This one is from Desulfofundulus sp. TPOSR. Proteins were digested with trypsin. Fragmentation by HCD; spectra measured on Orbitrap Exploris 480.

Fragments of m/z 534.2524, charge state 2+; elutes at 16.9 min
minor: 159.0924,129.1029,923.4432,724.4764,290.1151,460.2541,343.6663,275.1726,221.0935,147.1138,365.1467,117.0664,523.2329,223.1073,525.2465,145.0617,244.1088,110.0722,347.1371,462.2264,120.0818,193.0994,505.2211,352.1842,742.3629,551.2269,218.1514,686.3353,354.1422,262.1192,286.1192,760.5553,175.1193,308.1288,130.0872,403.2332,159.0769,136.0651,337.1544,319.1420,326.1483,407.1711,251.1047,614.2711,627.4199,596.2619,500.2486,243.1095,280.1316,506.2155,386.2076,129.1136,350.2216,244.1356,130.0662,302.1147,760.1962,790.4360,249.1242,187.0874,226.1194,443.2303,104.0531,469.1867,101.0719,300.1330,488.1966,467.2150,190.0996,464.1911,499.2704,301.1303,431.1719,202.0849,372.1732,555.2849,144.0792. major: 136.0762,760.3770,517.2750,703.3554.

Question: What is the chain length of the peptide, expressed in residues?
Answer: Peptide length = 11 residues.

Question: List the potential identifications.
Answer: GSYGWGGQGAK (99%)

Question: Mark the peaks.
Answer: [(101.0719, "imm(Q)"), (117.0664, "a2"), (129.1029, "y1-H2O"), (130.0872, "y1-NH3"), (136.0762, "imm(Y)"), (145.0617, "b2"), (147.1138, "y1"), (159.0924, "imm(W)"), (193.0994, "int. YG-CO"), (218.1514, "y2"), (221.0935, "int. YG"), (223.1073, "int. SY-CO"), (243.1095, "int. GGQ"), (244.1088, "int. GW"), (251.1047, "int. SY"), (275.1726, "y3"), (280.1316, "a3"), (290.1151, "b3-H2O"), (300.1330, "int. GGQG"), (301.1303, "int. GWG"), (308.1288, "b3"), (337.1544, "a4"), (343.6663, "y7-NH3^2"), (347.1371, "b4-H2O"), (352.1842, "y7^2"), (365.1467, "b4"), (386.2076, "y4-NH3"), (403.2332, "y4"), (407.1711, "int. YGW"), (443.2303, "y5-NH3"), (460.2541, "y5"), (462.2264, "y9^2"), (500.2486, "y6-NH3"), (517.2750, "y6"), (523.2329, "a5"), (525.2465, "p-H2O^2"), (551.2269, "b5"), (686.3353, "y7-NH3"), (703.3554, "y7"), (760.3770, "y8"), (923.4432, "y9")]

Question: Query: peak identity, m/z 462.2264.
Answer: The peak at m/z 462.2264 is the ion y9^2, which here means the last 9 residues (YGWGGQGAK), charge 2+.

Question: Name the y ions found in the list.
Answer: y1, y2, y3, y4, y5, y6, y7, y8 and y9.